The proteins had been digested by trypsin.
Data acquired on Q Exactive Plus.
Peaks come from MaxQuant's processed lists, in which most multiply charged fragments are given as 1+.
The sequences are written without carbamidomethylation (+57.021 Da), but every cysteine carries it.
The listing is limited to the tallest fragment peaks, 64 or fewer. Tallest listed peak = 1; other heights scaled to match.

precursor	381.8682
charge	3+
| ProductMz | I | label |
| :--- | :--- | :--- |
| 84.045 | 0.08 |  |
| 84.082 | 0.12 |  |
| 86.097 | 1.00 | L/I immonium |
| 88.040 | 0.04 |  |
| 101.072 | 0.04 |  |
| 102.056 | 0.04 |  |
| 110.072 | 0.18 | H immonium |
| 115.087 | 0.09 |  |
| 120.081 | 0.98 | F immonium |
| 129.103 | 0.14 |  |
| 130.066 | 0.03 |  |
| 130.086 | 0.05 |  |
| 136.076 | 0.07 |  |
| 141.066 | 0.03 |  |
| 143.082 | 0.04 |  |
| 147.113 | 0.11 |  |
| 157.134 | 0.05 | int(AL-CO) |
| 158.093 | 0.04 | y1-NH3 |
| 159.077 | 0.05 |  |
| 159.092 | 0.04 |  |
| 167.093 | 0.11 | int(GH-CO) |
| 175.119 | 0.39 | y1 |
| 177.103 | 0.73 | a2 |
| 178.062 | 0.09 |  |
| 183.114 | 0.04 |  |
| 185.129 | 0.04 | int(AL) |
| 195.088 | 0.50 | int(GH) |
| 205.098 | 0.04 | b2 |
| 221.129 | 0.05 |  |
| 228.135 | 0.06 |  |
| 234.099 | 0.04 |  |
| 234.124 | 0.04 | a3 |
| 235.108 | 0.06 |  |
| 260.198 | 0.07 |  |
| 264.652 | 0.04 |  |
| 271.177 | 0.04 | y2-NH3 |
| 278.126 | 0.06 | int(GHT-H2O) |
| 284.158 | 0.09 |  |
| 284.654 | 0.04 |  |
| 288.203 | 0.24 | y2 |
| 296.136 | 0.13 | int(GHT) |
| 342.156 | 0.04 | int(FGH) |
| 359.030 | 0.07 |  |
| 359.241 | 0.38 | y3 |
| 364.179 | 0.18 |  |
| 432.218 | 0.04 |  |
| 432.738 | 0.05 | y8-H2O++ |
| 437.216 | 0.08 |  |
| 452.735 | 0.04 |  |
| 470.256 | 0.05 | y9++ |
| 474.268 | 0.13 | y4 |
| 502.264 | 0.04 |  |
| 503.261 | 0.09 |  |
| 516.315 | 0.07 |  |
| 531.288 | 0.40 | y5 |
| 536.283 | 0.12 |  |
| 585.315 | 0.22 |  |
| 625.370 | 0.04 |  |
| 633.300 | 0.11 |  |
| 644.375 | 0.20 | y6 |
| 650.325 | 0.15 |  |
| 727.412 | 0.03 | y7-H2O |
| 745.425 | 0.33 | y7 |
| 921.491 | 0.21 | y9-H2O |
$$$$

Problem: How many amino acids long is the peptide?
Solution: Residues: 11.

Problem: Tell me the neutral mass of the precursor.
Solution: A neutral mass of 1142.583 Da follows from (m/z − 1.00728) × 3.

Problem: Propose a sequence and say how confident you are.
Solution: GFGHTLGN(deam)ALR
Reliability: 0.99

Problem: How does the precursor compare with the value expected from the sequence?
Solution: theoretical_mz=381.8684; error=-0.4 ppm.